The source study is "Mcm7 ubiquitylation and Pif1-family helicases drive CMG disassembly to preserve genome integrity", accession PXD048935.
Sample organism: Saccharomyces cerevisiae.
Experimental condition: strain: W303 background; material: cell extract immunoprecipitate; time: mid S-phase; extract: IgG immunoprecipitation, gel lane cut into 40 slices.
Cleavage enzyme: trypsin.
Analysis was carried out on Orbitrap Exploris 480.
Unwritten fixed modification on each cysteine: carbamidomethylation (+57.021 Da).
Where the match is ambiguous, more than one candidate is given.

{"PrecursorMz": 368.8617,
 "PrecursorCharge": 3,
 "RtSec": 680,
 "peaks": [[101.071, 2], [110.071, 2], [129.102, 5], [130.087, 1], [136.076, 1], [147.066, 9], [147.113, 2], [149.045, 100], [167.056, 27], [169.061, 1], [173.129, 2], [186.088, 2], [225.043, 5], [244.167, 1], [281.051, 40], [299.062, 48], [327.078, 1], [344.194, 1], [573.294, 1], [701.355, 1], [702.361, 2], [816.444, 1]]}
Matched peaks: 147.11 = y1 +K; 344.19 = b3 +SKQ; 129.10 = y1-H2O; 130.09 = y1-NH3; 101.07 = Q immonium
Match: SKQPDGMTIK
Chance of being right: 0.60
Other possibilities: another sequence or form 0.40
Precursor neutral mass: 1103.563 Da